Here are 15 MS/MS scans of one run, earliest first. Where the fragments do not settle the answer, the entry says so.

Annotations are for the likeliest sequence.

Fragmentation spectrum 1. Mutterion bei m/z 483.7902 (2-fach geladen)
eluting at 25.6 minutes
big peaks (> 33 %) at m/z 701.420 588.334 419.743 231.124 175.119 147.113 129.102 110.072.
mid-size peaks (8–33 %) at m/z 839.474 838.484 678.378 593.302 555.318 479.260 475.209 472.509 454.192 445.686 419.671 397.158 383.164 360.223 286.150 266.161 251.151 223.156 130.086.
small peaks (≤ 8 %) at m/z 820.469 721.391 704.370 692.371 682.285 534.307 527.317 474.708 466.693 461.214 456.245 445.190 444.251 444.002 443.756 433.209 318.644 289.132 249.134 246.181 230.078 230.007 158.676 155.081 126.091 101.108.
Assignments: y1 at 147.11 | y2 at 246.18 | y3 at 360.22 | y5 at 588.33 | y6 at 701.42 | y7 at 838.48 | y7++ at 419.74 | b2 at 266.16 | b6 at 721.39 | b7 at 820.47 | y1-H2O at 129.10 | y1-NH3 at 130.09 | b2-NH3 at 249.13 | b6-NH3 at 704.37 | a1 at 101.11 | int HL-CO at 223.16 | int DN at 230.08 | int HL at 251.15 | int LIDN at 456.25 | int HLID at 479.26 | Imm-H at 110.07
Best match: KHLIDNVK, probability 0.99

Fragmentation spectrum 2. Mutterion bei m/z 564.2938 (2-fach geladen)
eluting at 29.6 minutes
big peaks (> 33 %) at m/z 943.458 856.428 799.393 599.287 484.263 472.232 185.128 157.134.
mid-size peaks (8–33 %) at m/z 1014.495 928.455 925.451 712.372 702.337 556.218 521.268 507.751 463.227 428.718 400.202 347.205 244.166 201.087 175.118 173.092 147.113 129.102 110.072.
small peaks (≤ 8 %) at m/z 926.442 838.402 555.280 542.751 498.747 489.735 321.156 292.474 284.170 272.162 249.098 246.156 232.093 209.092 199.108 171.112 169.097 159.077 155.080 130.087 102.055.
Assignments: y1 at 175.12 | y2 at 246.16 | y3 at 347.21 | y4 at 484.26 | y5 at 599.29 | y6 at 712.37 | y7++ at 400.20 | y8 at 856.43 | y8++ at 428.72 | y9 at 943.46 | y9++ at 472.23 | y10 at 1014.50 | y10++ at 507.75 | b2 at 185.13 | b3 at 272.16 | y9-H2O at 925.45 | y9-NH3 at 926.44 | y9-H2O++ at 463.23 | y10-H2O++ at 498.75 | a2 at 157.13 | a3 at 244.17 | int TA-H2O at 155.08 | int AS at 159.08 | int TA at 173.09 | int SGS at 232.09 | Imm-H at 110.07
Best match: LASGSIDHTAR, probability 0.99

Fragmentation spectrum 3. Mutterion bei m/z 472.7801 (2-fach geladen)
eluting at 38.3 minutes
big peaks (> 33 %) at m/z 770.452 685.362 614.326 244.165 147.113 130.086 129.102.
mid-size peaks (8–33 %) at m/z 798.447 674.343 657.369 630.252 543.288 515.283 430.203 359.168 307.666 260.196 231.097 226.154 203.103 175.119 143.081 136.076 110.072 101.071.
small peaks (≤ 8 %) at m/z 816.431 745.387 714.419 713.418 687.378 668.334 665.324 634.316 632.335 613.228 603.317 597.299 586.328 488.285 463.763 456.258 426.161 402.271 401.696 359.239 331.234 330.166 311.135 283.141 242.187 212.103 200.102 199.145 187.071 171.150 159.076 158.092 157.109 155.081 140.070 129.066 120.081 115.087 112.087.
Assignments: y1 at 147.11 | y2 at 260.20 | y3 at 331.23 | y4 at 402.27 | b3 at 359.17 | b4 at 430.20 | b5 at 543.29 | b6 at 614.33 | b6++ at 307.67 | b7 at 685.36 | b8 at 798.45 | y1-H2O at 129.10 | y1-NH3 at 130.09 | y2-H2O at 242.19 | b6-NH3 at 597.30 | b7-NH3 at 668.33 | a6 at 586.33 | a7 at 657.37 | a8 at 770.45 | int AA-CO at 115.09 | int AA at 143.08 | int DA-CO at 159.08 | int DA at 187.07 | Imm-R-NH3 at 112.09
Best match: RSDAIAALK, probability 0.99

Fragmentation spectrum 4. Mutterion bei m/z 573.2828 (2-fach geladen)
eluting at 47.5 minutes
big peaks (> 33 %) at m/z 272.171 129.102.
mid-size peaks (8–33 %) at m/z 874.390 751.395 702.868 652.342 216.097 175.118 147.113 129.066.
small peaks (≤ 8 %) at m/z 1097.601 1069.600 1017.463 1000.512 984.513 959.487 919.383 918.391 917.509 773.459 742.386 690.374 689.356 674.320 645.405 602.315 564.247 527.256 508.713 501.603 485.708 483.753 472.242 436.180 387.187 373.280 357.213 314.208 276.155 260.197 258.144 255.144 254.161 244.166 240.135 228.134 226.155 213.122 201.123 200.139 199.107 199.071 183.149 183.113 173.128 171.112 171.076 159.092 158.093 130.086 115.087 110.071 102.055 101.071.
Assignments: y1 at 175.12 | y2 at 272.17 | y5 at 674.32 | y7 at 918.39 | y8 at 1017.46 | b3 at 357.21 | b4 at 472.24 | b7 at 874.39 | y1-NH3 at 158.09 | y2-H2O at 254.16 | y2-NH3 at 255.14 | Imm-E at 102.06 | Imm-W at 159.09
Best match: KVEDWTDPR, probability 0.99

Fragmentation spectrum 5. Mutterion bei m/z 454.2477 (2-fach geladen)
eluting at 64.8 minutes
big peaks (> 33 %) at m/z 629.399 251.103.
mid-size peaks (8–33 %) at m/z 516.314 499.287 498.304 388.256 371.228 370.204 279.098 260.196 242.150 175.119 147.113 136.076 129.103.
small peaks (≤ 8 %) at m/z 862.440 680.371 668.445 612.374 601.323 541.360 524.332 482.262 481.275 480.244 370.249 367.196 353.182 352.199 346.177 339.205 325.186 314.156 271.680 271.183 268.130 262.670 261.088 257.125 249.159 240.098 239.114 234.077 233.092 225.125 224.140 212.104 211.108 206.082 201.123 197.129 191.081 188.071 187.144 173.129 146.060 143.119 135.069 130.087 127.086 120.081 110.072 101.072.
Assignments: y1 at 147.11 | y2 at 260.20 | y3 at 388.26 | y4 at 516.31 | y5 at 629.40 | b2 at 279.10 | y1-H2O at 129.10 | y1-NH3 at 130.09 | y3-H2O at 370.25 | y3-NH3 at 371.23 | y4-H2O at 498.30 | y4-NH3 at 499.29 | y5-NH3 at 612.37 | b2-H2O at 261.09 | a2 at 251.10 | int IQ at 242.15 | int QQ at 257.13 | Imm-Q at 101.07 | Imm-Y at 136.08
Best match: DYIQQLK, probability 0.98

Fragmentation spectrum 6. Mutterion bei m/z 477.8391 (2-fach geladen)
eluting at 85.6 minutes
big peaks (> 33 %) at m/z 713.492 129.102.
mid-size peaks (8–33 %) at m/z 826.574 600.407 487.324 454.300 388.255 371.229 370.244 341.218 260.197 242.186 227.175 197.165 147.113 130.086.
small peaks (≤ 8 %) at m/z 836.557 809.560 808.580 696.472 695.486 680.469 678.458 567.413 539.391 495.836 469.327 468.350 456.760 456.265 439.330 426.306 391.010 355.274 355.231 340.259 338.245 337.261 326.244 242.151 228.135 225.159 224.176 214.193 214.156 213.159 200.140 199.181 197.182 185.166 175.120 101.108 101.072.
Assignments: y1 at 147.11 | y2 at 260.20 | y4 at 487.32 | y5 at 600.41 | y6 at 713.49 | y7 at 826.57 | b2 at 242.19 | b3 at 355.27 | b4 at 468.35 | b6 at 695.49 | y1-H2O at 129.10 | y1-NH3 at 130.09 | y6-NH3 at 696.47 | b2-H2O at 224.18 | b2-NH3 at 225.16 | b3-H2O at 337.26 | b3-NH3 at 338.25 | b6-NH3 at 678.46 | a1 at 101.11 | a2 at 214.19 | parent-NH3++ at 469.33 | int LL-CO at 199.18 | int LN-CO at 200.14 | int LL at 227.18 | int LN at 228.14 | int LLL at 340.26 | int LLN at 341.22 | int LLLN at 454.30
Best match: KLLLLNLK, probability 0.99

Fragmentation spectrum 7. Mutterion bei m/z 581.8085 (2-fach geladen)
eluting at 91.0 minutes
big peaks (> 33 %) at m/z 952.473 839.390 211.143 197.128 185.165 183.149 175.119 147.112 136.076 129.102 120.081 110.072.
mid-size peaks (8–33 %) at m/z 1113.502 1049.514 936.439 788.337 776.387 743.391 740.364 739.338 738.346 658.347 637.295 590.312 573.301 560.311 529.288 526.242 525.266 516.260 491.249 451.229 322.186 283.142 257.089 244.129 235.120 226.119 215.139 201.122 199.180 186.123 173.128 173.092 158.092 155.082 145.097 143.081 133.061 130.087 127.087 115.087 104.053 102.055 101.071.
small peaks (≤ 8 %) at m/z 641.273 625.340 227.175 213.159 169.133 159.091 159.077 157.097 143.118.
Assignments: y1 at 175.12 | y2 at 322.19 | y3 at 451.23 | y5 at 637.30 | y6 at 738.35 | y7 at 839.39 | y8 at 952.47 | y9 at 1049.51 | y9++ at 525.27 | b2 at 211.14 | y1-NH3 at 158.09 | y9-H2O++ at 516.26 | a2 at 183.15 | parent-NH3++ at 573.30 | Imm-E at 102.06 | Imm-F at 120.08
Best match: IPLTTADEFR, probability 0.99

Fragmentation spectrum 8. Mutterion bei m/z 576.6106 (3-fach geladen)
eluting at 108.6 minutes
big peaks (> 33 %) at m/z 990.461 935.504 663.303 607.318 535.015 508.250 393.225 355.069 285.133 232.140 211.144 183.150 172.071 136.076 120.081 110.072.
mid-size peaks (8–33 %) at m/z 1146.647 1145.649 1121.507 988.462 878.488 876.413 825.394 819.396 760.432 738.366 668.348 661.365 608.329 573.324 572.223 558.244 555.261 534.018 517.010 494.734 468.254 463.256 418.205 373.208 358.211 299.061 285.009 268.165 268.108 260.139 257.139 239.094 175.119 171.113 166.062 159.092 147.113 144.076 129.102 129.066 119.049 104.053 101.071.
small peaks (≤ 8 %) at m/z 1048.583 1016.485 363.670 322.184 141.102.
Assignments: y1 at 175.12 | y2 at 322.18 | y3 at 393.23 | y4 at 508.25 | y5 at 607.32 | y6 at 738.37 | b5 at 663.30 | b7 at 819.40 | b8 at 876.41 | b9 at 990.46 | b10 at 1121.51 | Imm-M at 104.05 | Imm-F at 120.08 | Imm-Y at 136.08
Best match: LYRDDVGGNMVDAFR, probability 0.99

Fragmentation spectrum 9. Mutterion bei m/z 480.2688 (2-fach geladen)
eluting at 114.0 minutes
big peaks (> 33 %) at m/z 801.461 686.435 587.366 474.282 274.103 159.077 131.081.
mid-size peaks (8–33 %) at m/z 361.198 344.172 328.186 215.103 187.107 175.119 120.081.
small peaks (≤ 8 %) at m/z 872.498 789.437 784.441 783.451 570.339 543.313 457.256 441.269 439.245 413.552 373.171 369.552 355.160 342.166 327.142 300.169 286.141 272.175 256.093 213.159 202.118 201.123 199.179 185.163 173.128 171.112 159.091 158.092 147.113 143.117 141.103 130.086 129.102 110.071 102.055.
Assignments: y1 at 175.12 | y2 at 361.20 | y3 at 474.28 | y4 at 587.37 | y5 at 686.44 | y6 at 801.46 | y7 at 872.50 | b2 at 159.08 | b3 at 274.10 | b4 at 373.17 | y1-NH3 at 158.09 | y2-NH3 at 344.17 | y3-NH3 at 457.26 | y4-NH3 at 570.34 | y6-H2O at 783.45 | y6-NH3 at 784.44 | b3-H2O at 256.09 | b4-H2O at 355.16 | a2 at 131.08 | int VL-CO at 185.16 | int DV-CO at 187.11 | int VL at 213.16 | int DV at 215.10 | int LW-CO at 272.18 | int ADV at 286.14 | int LW at 300.17 | int DVL at 328.19 | int DVLL at 441.27 | Imm-W at 159.09
Best match: SADVLLWR, probability 0.99

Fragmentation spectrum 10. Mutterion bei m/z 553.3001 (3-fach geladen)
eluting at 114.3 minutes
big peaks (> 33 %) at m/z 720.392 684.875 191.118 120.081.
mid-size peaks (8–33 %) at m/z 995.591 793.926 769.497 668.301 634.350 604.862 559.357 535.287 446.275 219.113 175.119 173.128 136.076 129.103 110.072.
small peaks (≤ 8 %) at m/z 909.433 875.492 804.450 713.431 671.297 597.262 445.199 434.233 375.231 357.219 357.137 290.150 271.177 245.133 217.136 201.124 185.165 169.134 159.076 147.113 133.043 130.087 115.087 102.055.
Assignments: y1 at 175.12 | y3 at 375.23 | y4 at 446.28 | y5 at 559.36 | y7 at 769.50 | y9 at 995.59 | y11++ at 604.86 | y12++ at 684.88 | y13++ at 720.39 | y14++ at 793.93 | b2 at 219.11 | b3 at 290.15 | b8++ at 445.20 | y2-NH3 at 271.18 | y3-H2O at 357.22 | a2 at 191.12 | int AS at 159.08 | int SL-CO at 173.13 | int SL at 201.12 | Imm-E at 102.06 | Imm-F at 120.08 | Imm-C(cam) at 133.04
Best match: AFAC[Carbamidomethyl]GRPEPLLASLR, probability 0.99

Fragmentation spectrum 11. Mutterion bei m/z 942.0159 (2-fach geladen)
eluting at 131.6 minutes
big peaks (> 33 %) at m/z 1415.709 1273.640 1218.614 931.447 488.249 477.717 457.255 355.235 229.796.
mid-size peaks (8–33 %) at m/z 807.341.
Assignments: y4 at 488.25 | y8 at 931.45 | y11 at 1273.64 | y13 at 1415.71 | b3 at 355.24
Best match: LIQIAATQLSDQLPESR, probability 0.90

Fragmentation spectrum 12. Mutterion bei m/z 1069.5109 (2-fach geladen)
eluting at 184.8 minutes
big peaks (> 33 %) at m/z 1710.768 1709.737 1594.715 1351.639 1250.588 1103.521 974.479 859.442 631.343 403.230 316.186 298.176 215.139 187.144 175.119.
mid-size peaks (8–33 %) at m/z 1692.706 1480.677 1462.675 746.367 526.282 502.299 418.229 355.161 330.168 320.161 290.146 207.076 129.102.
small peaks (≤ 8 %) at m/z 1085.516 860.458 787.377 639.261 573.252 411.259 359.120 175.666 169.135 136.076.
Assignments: y1 at 175.12 | y2 at 290.15 | y3 at 403.23 | y4 at 502.30 | y5 at 631.34 | y6 at 746.37 | y7 at 859.44 | y8 at 974.48 | y9 at 1103.52 | y10 at 1250.59 | y11 at 1351.64 | y12 at 1480.68 | y13 at 1594.72 | y14 at 1709.74 | b2 at 215.14 | b3 at 316.19 | b7 at 787.38 | y9-H2O at 1085.52 | y12-H2O at 1462.68 | y14-NH3 at 1692.71 | b3-H2O at 298.18 | b4-H2O at 411.26 | b5-H2O at 526.28 | a2 at 187.14 | int TID at 330.17 | int DNE at 359.12
Best match: TLTIDNETFEDLDEVIDR, probability 0.99

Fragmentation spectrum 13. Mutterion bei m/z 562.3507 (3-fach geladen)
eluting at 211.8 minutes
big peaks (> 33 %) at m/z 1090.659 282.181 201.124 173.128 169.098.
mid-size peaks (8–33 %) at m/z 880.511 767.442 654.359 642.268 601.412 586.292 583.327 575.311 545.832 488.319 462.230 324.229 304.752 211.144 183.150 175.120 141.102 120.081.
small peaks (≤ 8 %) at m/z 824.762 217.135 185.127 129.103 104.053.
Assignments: y5 at 583.33 | y6 at 654.36 | y7 at 767.44 | y8 at 880.51 | y10 at 1090.66 | y10++ at 545.83 | b2 at 201.12 | y1-H2O at 129.10 | a2 at 173.13 | int PA-CO at 141.10 | int PA at 169.10 | int LP-CO at 183.15 | int AL at 185.13 | int LP at 211.14 | int LPA at 282.18 | int LLP at 324.23
Best match: SLLPALPLLIAHLGEK, probability 0.90

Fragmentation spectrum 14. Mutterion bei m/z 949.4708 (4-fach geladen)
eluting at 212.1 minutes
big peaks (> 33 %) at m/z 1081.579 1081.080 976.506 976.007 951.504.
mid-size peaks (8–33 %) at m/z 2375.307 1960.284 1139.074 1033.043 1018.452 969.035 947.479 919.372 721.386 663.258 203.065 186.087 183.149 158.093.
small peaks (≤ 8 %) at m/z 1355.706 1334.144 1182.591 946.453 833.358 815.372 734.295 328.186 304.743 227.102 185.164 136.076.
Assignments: y8 at 951.50 | y11 at 1355.71 | y16++ at 947.48 | y17++ at 976.01 | y19++ at 1081.08 | b2 at 186.09 | b9 at 919.37 | b10 at 1018.45 | a2 at 158.09 | int DS at 203.07 | int PE at 227.10 | int IVD at 328.19 | int PEGTYD at 663.26 | Imm-Y at 136.08 | y17++ 13C at 976.51 | y19++ 13C at 1081.58
Best match: NAPEGTYDAVIVDSSDPIGPAQELFEKPFFQSVAR, probability 0.60; else none of these, probability 0.40

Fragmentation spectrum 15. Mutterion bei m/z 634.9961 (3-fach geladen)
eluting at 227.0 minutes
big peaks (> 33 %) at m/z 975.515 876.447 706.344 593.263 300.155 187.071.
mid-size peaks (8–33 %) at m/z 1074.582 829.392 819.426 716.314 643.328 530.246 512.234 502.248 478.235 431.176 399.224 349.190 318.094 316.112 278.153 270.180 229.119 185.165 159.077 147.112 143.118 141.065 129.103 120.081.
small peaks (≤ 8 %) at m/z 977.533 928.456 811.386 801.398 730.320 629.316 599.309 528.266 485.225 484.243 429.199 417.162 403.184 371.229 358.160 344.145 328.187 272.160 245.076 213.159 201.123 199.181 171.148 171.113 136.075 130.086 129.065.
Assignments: y1 at 147.11 | y2 at 278.15 | y3 at 349.19 | y4 at 478.24 | y5 at 593.26 | y6 at 706.34 | y7 at 819.43 | y8 at 876.45 | y9 at 975.52 | y10 at 1074.58 | b2 at 187.07 | b3 at 300.16 | b4 at 399.22 | b7 at 716.31 | b8 at 829.39 | b9 at 928.46 | y1-H2O at 129.10 | y1-NH3 at 130.09 | b8-H2O at 811.39 | a2 at 159.08 | a3 at 272.16 | a4 at 371.23 | a8 at 801.40 | parent-NH3+++ at 629.32 | int GI-CO at 143.12 | int GI at 171.11 | int LV-CO at 185.17 | int DL-CO at 201.12 | int LV at 213.16 | int DL at 229.12 | int DE at 245.08 | int VGI at 270.18 | int DEA at 316.11 | int SDD at 318.09 | int DLV at 328.19 | int DDL at 344.15 | int IDE at 358.16 | int VSDD at 417.16 | int IDEA at 429.20 | int SDDL at 431.18
Best match: GELVSDDLVVGIIDEAMK, probability 0.99

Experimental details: Digestion: trypsin. Spectrometer: Q Exactive.